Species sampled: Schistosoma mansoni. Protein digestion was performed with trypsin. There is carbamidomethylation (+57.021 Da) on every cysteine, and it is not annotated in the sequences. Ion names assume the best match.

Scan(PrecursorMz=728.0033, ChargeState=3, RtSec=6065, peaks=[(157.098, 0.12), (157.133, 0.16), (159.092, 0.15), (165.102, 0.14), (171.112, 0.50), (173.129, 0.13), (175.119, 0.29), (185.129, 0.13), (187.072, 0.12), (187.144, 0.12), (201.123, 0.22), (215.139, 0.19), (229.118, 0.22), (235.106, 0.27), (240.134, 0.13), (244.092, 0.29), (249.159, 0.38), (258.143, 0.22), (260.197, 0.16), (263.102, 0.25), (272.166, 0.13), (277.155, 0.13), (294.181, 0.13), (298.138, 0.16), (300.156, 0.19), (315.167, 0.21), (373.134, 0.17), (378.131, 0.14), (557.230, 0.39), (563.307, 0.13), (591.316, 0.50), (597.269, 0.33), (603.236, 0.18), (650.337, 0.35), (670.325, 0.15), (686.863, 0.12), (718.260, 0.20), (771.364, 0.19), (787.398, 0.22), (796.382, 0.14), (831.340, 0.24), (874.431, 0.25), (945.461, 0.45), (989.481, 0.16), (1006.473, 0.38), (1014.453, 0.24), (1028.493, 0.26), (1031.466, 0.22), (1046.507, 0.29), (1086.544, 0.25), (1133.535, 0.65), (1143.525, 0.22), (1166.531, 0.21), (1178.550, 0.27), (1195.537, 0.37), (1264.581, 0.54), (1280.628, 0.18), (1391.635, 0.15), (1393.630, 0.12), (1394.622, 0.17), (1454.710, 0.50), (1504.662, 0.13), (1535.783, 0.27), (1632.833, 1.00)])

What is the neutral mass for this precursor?
Subtract 1.00728 from the m/z and multiply the result by 3: 2180.988 Da.

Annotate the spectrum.
563.307	y5
650.337	y6
787.398	y7
874.431	y8
945.461	y9
1046.507	y10
1133.535	y11
1264.581	y12
1393.630	y13
171.112	b2
258.143	y2-H2O
1028.493	y10-H2O
1504.662	y14-NH3
771.364	b7-H2O
1031.466	b9-H2O
300.156	int(ALD)
373.134	int(DQE)
378.131	int(DFD)
1394.622	y13 isotope

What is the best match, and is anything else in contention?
{"VALDFDQEMSTASHSSSLEK": "almost certain"}

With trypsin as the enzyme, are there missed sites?
Zero.